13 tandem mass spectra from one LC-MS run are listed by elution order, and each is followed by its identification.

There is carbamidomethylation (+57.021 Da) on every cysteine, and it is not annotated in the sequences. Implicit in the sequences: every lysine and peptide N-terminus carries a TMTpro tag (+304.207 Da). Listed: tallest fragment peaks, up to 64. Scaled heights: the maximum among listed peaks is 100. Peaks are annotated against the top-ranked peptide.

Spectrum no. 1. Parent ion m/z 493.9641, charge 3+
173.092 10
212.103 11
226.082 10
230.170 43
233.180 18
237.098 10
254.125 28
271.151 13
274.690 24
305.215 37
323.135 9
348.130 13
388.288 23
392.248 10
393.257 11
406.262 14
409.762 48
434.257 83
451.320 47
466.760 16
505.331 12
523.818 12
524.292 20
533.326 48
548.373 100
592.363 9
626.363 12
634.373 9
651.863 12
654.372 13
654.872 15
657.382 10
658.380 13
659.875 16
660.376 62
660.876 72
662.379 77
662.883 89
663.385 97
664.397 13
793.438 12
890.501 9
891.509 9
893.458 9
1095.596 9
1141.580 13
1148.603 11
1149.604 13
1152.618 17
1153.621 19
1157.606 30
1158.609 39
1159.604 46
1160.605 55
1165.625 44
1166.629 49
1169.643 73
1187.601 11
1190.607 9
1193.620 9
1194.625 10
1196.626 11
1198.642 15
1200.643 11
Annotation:
m/z 451.320: y1
m/z 548.373: y2
m/z 274.690: y2 2+
m/z 409.762: y4 2+
m/z 523.818: y6 2+
m/z 434.257: b1
m/z 533.326: b2
m/z 466.760: b5 2+
m/z 406.262: a1
m/z 505.331: a2
m/z 634.373: a3
m/z 305.215: whole tag
Best candidate: EVENRPK (confidence 95%)

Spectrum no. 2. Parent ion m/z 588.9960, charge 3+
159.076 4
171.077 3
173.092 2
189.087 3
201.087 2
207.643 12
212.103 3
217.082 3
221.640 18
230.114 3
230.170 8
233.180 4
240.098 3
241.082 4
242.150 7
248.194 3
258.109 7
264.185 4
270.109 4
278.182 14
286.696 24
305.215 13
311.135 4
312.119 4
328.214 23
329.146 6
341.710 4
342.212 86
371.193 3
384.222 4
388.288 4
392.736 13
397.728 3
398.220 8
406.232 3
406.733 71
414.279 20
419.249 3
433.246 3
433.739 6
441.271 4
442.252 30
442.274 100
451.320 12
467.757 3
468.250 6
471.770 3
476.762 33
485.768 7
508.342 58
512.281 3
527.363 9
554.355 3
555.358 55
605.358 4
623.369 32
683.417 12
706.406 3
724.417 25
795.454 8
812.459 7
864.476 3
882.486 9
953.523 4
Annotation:
m/z 451.320: y1
m/z 508.342: y2
m/z 623.369: y3
m/z 724.417: y4
m/z 795.454: y5
m/z 882.486: y6
m/z 953.523: y7
m/z 442.274: b1
m/z 221.640: b1 2+
m/z 555.358: b2
m/z 278.182: b2 2+
m/z 683.417: b3
m/z 342.212: b3 2+
m/z 812.459: b4
m/z 406.733: b4 2+
m/z 442.252: b5 2+
m/z 485.768: b6 2+
m/z 605.358: y3-H2O
m/z 706.406: y4-H2O
m/z 864.476: y6-H2O
m/z 397.728: b4-H2O 2+
m/z 398.220: b4-NH3 2+
m/z 433.246: b5-H2O 2+
m/z 433.739: b5-NH3 2+
m/z 476.762: b6-H2O 2+
m/z 512.281: b7-H2O 2+
m/z 414.279: a1
m/z 527.363: a2
m/z 159.076: internal AS
m/z 173.092: internal AT
m/z 189.087: internal TD-CO
m/z 201.087: internal EA
m/z 212.103: internal ASA-H2O
m/z 217.082: internal TD
m/z 230.114: internal ASA
m/z 240.098: internal QE-H2O
m/z 242.150: internal LQ
m/z 258.109: internal QE
m/z 311.135: internal QEA-H2O
m/z 329.146: internal QEA
m/z 371.193: internal LQE
m/z 305.215: whole tag
Best candidate: HLQEASATDGK (confidence 99%)

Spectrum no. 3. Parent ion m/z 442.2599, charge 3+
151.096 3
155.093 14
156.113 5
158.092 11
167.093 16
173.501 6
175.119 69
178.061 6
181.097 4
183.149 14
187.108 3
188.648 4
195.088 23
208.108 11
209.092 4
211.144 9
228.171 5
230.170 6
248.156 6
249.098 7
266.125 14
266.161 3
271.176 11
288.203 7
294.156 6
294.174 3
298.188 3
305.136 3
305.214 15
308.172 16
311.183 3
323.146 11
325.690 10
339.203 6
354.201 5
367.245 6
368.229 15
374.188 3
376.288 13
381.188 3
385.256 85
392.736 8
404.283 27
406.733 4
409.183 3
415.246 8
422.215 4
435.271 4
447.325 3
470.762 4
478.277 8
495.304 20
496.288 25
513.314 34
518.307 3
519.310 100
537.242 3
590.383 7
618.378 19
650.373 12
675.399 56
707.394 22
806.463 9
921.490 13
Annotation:
m/z 175.119: y1
m/z 288.203: y2
m/z 385.256: y3
m/z 513.314: y4
m/z 650.373: y5
m/z 325.690: y5 2+
m/z 707.394: y6
m/z 354.201: y6 2+
m/z 806.463: y7
m/z 921.490: y8
m/z 404.283: b1
m/z 519.310: b2
m/z 618.378: b3
m/z 675.399: b4
m/z 406.733: b5 2+
m/z 470.762: b6 2+
m/z 158.092: y1-NH3
m/z 271.176: y2-NH3
m/z 367.245: y3-H2O
m/z 368.229: y3-NH3
m/z 495.304: y4-H2O
m/z 496.288: y4-NH3
m/z 376.288: a1
m/z 590.383: a3
m/z 167.093: internal GH-CO
m/z 183.149: internal PL-CO
m/z 195.088: internal GH
m/z 211.144: internal PL
m/z 266.125: internal HQ
m/z 294.156: internal VGH
m/z 323.146: internal GHQ
m/z 339.203: internal QPL
m/z 409.183: internal DVGH
m/z 422.215: internal VGHQ
m/z 305.214: whole tag
Best candidate: VDVGHQPLR (confidence 99%)

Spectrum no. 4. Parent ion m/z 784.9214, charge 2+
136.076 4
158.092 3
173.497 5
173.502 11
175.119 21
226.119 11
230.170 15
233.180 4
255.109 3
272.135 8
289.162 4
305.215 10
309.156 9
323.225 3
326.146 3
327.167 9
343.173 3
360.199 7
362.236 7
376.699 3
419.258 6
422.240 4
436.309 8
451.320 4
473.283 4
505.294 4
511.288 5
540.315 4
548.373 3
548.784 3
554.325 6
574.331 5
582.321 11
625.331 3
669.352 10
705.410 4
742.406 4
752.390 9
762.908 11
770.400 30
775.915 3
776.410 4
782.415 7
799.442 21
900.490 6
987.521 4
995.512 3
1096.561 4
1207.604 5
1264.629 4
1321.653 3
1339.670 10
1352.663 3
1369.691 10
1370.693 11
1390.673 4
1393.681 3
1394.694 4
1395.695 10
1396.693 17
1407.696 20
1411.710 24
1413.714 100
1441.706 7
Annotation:
m/z 175.119: y1
m/z 289.162: y2
m/z 360.199: y3
m/z 473.283: y4
m/z 574.331: y5
m/z 799.442: y7
m/z 900.490: y8
m/z 987.521: y9
m/z 1207.604: y11
m/z 362.236: b1
m/z 419.258: b2
m/z 582.321: b3
m/z 669.352: b4
m/z 770.400: b5
m/z 995.512: b7
m/z 1096.561: b8
m/z 158.092: y1-NH3
m/z 272.135: y2-NH3
m/z 343.173: y3-NH3
m/z 782.415: y7-NH3
m/z 752.390: b5-H2O
m/z 554.325: a3
m/z 742.406: a5
m/z 775.915: prec-H2O 2+
m/z 776.410: prec-NH3 2+
m/z 309.156: internal TPQ-H2O
m/z 327.167: internal TPQ
m/z 511.288: internal PQTLA
m/z 625.331: internal PQTLAN
m/z 136.076: Y immonium
m/z 305.215: whole tag
Best candidate: GGYSTPQTLANR (confidence 99%)

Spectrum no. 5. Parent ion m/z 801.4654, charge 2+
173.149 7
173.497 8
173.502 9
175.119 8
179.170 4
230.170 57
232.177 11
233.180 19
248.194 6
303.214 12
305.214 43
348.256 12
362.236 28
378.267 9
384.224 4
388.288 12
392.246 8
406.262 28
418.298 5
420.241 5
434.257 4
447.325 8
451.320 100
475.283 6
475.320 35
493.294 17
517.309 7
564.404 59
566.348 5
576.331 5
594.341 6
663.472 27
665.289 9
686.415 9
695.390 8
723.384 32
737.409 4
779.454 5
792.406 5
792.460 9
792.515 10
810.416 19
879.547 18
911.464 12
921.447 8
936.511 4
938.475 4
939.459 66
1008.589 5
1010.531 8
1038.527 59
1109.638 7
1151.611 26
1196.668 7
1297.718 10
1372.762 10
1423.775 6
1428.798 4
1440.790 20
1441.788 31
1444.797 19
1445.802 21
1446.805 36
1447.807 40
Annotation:
m/z 451.320: y1
m/z 564.404: y2
m/z 663.472: y3
m/z 792.515: y4
m/z 879.547: y5
m/z 1008.589: y6
m/z 1109.638: y7
m/z 1196.668: y8
m/z 406.262: b1
m/z 493.294: b2
m/z 594.341: b3
m/z 723.384: b4
m/z 810.416: b5
m/z 939.459: b6
m/z 1038.527: b7
m/z 1151.611: b8
m/z 475.283: b2-H2O
m/z 576.331: b3-H2O
m/z 792.406: b5-H2O
m/z 921.447: b6-H2O
m/z 378.267: a1
m/z 566.348: a3
m/z 695.390: a4
m/z 911.464: a6
m/z 1010.531: a7
m/z 792.460: prec-H2O 2+
m/z 305.214: whole tag
Best candidate: TSTESEVLK (confidence 99%)

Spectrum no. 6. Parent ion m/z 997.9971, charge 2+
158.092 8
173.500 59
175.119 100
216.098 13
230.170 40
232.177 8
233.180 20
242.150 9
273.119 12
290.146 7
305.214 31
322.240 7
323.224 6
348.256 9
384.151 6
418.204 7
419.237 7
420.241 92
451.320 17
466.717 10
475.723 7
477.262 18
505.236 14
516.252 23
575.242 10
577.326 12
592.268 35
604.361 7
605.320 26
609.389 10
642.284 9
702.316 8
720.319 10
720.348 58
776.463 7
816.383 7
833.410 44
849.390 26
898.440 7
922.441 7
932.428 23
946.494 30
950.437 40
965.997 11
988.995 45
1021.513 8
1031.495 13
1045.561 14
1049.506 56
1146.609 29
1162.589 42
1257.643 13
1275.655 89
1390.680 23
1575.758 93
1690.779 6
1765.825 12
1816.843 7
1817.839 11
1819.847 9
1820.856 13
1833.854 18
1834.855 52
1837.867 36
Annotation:
m/z 175.119: y1
m/z 290.146: y2
m/z 418.204: y3
m/z 505.236: y4
m/z 592.268: y5
m/z 720.319: y6
m/z 833.410: y7
m/z 946.494: y8
m/z 1045.561: y9
m/z 1146.609: y10
m/z 1390.680: y12
m/z 1575.758: y14
m/z 420.241: b1
m/z 477.262: b2
m/z 605.320: b3
m/z 720.348: b4
m/z 849.390: b5
m/z 950.437: b6
m/z 1049.506: b7
m/z 1162.589: b8
m/z 158.092: y1-NH3
m/z 273.119: y2-NH3
m/z 575.242: y5-NH3
m/z 702.316: y6-H2O
m/z 816.383: y7-NH3
m/z 932.428: b6-H2O
m/z 1031.495: b7-H2O
m/z 577.326: a3
m/z 922.441: a6
m/z 1021.513: a7
m/z 988.995: prec-H2O 2+
m/z 216.098: internal QS
m/z 242.150: internal LQ
m/z 305.214: whole tag
Best candidate: DGQDETVILQSSQDR (confidence 99%)

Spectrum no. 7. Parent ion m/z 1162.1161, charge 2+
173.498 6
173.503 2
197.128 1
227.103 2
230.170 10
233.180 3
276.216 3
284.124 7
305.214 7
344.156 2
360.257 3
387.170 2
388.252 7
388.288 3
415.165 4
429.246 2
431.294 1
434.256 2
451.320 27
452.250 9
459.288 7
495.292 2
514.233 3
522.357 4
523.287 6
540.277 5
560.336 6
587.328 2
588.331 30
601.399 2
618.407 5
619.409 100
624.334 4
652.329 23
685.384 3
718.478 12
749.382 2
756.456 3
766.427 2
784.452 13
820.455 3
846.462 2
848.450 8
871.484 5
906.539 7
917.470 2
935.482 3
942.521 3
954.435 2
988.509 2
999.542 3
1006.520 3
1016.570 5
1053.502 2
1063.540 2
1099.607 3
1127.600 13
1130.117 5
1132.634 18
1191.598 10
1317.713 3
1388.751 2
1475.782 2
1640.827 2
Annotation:
m/z 451.320: y1
m/z 522.357: y2
m/z 619.409: y3
m/z 718.478: y4
m/z 906.539: y6
m/z 1132.634: y8
m/z 1317.713: y10
m/z 1388.751: y11
m/z 1475.782: y12
m/z 452.250: b1
m/z 523.287: b2
m/z 652.329: b3
m/z 749.382: b4
m/z 848.450: b5
m/z 935.482: b6
m/z 1006.520: b7
m/z 1063.540: b8
m/z 1191.598: b9
m/z 601.399: y3-H2O
m/z 459.288: b2-CH4SO
m/z 588.331: b3-CH4SO
m/z 685.384: b4-CH4SO
m/z 784.452: b5-CH4SO
m/z 871.484: b6-CH4SO
m/z 917.470: b6-H2O
m/z 942.521: b7-CH4SO
m/z 988.509: b7-H2O
m/z 999.542: b8-CH4SO
m/z 1127.600: b9-CH4SO
m/z 1640.827: b14-CH4SO
m/z 495.292: a2
m/z 624.334: a3
m/z 820.455: a5
m/z 1130.117: prec-CH4SO 2+
m/z 197.128: internal PV
m/z 227.103: internal EP
m/z 284.124: internal PEG
m/z 344.156: internal SAGQ
m/z 415.165: internal PEGM
m/z 514.233: internal PEGMV
m/z 540.277: internal PVSAGQ
m/z 305.214: whole tag
Best candidate: M(ox)AEPVSAGQPEGMVPAK (confidence 99%)

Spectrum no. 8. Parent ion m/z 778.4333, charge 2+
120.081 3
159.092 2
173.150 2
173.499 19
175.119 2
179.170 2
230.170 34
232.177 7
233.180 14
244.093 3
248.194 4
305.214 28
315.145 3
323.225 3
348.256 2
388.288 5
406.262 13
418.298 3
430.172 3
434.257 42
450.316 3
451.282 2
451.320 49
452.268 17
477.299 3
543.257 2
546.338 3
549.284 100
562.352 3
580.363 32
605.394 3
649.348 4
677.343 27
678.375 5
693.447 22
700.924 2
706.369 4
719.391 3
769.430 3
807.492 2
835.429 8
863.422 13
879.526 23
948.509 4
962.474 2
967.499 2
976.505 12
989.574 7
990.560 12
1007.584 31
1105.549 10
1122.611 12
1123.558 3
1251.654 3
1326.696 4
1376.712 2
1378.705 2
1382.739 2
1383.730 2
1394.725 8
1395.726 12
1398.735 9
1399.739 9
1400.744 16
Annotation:
m/z 451.320: y1
m/z 580.363: y2
m/z 693.447: y3
m/z 879.526: y4
m/z 1007.584: y5
m/z 1122.611: y6
m/z 434.257: b1
m/z 549.284: b2
m/z 677.343: b3
m/z 863.422: b4
m/z 976.505: b5
m/z 1105.549: b6
m/z 562.352: y2-H2O
m/z 989.574: y5-H2O
m/z 990.560: y5-NH3
m/z 406.262: a1
m/z 649.348: a3
m/z 835.429: a4
m/z 948.509: a5
m/z 769.430: prec-H2O 2+
m/z 244.093: internal DQ
m/z 315.145: internal QW
m/z 430.172: internal DQW
m/z 543.257: internal DQWL
m/z 159.092: W immonium
m/z 305.214: whole tag
Best candidate: EDQWLEK (confidence 99%)

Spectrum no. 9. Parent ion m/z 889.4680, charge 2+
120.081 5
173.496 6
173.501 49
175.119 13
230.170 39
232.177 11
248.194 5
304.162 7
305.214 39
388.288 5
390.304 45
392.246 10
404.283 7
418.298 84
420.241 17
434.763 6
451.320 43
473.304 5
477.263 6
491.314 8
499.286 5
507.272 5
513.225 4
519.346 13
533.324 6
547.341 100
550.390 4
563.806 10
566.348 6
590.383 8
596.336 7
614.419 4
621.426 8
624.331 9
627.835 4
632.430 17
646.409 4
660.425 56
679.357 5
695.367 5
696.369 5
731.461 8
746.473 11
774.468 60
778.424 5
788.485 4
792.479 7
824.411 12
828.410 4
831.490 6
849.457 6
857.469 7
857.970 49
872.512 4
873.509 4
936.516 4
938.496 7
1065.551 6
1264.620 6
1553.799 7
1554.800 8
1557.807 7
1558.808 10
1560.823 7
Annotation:
m/z 451.320: y1
m/z 566.348: y2
m/z 420.241: b1
m/z 477.263: b2
m/z 624.331: b3
m/z 695.367: b4
m/z 824.411: b5
m/z 1065.551: b7
m/z 936.516: y5-H2O
m/z 392.246: a1
m/z 596.336: a3
m/z 857.469: prec-CH4SO 2+
m/z 120.081: F immonium
m/z 305.214: whole tag
Best candidate: DGFAELQM(ox)DK (confidence 90%)

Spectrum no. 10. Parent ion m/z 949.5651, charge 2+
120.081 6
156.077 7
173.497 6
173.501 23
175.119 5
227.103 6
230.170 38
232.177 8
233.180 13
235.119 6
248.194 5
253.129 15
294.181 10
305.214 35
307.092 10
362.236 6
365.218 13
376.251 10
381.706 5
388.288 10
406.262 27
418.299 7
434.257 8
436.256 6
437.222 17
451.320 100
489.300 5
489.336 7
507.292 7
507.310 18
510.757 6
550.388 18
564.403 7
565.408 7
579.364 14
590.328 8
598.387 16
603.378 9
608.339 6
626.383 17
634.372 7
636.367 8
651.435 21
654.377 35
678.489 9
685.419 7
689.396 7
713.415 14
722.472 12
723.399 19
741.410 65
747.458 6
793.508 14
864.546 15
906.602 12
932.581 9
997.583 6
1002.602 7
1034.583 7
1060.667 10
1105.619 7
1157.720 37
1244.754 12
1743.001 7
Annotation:
m/z 451.320: y1
m/z 550.388: y2
m/z 651.435: y3
m/z 722.472: y4
m/z 793.508: y5
m/z 864.546: y6
m/z 1060.667: y8
m/z 1157.720: y9
m/z 579.364: y9 2+
m/z 1244.754: y10
m/z 406.262: b1
m/z 507.310: b2
m/z 654.377: b3
m/z 741.410: b4
m/z 1034.583: b7
m/z 1105.619: b8
m/z 489.300: b2-H2O
m/z 636.367: b3-H2O
m/z 723.399: b4-H2O
m/z 626.383: a3
m/z 713.415: a4
m/z 294.181: internal PPV
m/z 365.218: internal PPVA
m/z 436.256: internal PPVAA
m/z 507.292: internal PPVAAA
m/z 120.081: F immonium
m/z 305.214: whole tag
Best candidate: TTFSPPVAAATVK (confidence 99%)

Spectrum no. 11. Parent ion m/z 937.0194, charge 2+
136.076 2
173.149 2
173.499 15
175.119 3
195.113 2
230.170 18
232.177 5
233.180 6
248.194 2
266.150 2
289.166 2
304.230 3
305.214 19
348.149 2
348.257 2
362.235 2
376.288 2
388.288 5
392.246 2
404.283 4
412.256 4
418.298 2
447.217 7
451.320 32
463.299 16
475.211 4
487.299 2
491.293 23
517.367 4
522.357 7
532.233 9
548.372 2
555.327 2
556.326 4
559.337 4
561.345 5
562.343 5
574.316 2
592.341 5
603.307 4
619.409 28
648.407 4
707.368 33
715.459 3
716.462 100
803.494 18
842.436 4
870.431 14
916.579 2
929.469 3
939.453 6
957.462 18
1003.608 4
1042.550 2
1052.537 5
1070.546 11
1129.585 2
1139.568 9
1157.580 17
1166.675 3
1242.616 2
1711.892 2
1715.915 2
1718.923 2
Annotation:
m/z 451.320: y1
m/z 522.357: y2
m/z 619.409: y3
m/z 716.462: y4
m/z 803.494: y5
m/z 916.579: y6
m/z 1003.608: y7
m/z 1166.675: y8
m/z 491.293: b1
m/z 592.341: b2
m/z 707.368: b3
m/z 870.431: b4
m/z 957.462: b5
m/z 1070.546: b6
m/z 1157.580: b7
m/z 939.453: b5-H2O
m/z 1052.537: b6-H2O
m/z 1139.568: b7-H2O
m/z 463.299: a1
m/z 842.436: a4
m/z 929.469: a5
m/z 1042.550: a6
m/z 1129.585: a7
m/z 195.113: internal PP
m/z 266.150: internal PPA
m/z 136.076: Y immonium
m/z 305.214: whole tag
Best candidate: WTDYSLSPPAK (confidence 99%)

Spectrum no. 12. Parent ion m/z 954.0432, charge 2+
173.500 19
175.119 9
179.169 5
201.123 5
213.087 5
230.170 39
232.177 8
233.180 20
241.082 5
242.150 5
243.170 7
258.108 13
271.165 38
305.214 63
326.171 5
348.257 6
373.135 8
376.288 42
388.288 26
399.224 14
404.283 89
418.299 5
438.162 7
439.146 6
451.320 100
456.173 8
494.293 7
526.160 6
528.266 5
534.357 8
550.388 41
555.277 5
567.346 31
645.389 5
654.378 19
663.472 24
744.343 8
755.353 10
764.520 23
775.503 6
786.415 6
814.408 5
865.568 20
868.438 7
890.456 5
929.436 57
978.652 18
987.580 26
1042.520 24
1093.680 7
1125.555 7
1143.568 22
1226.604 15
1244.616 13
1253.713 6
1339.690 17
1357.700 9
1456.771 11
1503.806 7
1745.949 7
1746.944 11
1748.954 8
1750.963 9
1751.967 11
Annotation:
m/z 451.320: y1
m/z 550.388: y2
m/z 663.472: y3
m/z 764.520: y4
m/z 865.568: y5
m/z 978.652: y6
m/z 1093.680: y7
m/z 1253.713: y8
m/z 1503.806: y10
m/z 404.283: b1
m/z 567.346: b2
m/z 654.378: b3
m/z 814.408: b4
m/z 929.436: b5
m/z 1042.520: b6
m/z 1143.568: b7
m/z 1244.616: b8
m/z 1357.700: b9
m/z 1456.771: b10
m/z 1125.555: b7-H2O
m/z 1226.604: b8-H2O
m/z 1339.690: b9-H2O
m/z 376.288: a1
m/z 786.415: a4
m/z 526.160: internal YSCD
m/z 305.214: whole tag
Best candidate: VYSCDLTTLVK (confidence 99%)

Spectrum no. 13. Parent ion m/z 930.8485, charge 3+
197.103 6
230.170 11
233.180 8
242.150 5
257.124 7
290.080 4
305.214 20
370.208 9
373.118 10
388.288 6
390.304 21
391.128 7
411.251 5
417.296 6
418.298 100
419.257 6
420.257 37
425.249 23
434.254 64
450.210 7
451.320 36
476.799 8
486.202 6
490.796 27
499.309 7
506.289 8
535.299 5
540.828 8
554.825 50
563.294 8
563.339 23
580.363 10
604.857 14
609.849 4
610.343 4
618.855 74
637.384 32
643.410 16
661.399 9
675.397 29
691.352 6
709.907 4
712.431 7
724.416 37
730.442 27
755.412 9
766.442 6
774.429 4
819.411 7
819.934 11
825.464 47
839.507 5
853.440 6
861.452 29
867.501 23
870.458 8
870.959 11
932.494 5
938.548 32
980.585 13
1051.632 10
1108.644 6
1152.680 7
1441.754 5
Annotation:
m/z 451.320: y1
m/z 580.363: y2
m/z 637.384: y3
m/z 724.416: y4
m/z 825.464: y5
m/z 938.548: y6
m/z 1051.632: y7
m/z 1152.680: y8
m/z 1441.754: y10
m/z 418.298: b1
m/z 643.410: b3
m/z 730.442: b4
m/z 867.501: b5
m/z 434.254: b5 2+
m/z 980.585: b6
m/z 490.796: b6 2+
m/z 1108.644: b7
m/z 554.825: b7 2+
m/z 618.855: b8 2+
m/z 675.397: b9 2+
m/z 755.412: b10 2+
m/z 819.934: b11 2+
m/z 870.458: b12 2+
m/z 563.339: y2-NH3
m/z 712.431: b4-H2O
m/z 425.249: b5-H2O 2+
m/z 609.849: b8-H2O 2+
m/z 610.343: b8-NH3 2+
m/z 861.452: b12-H2O 2+
m/z 390.304: a1
m/z 839.507: a5
m/z 242.150: internal IQ
m/z 257.124: internal QQ
m/z 290.080: internal CE
m/z 370.208: internal IQQ
m/z 373.118: internal CET-H2O
m/z 391.128: internal CET
m/z 450.210: internal PQSH
m/z 563.294: internal PQSHI
m/z 691.352: internal PQSHIQ
m/z 305.214: whole tag
m/z 870.959: b12 2+ isotope
Best candidate: IPQSHIQQICETILTSGEK (confidence 99%)

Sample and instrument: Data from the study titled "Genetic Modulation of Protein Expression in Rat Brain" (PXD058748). The sample was sourced from Rattus norvegicus. Experimental condition: material: whole brain. The digestion used trypsin. Spectra were recorded on Orbitrap Fusion using HCD fragmentation.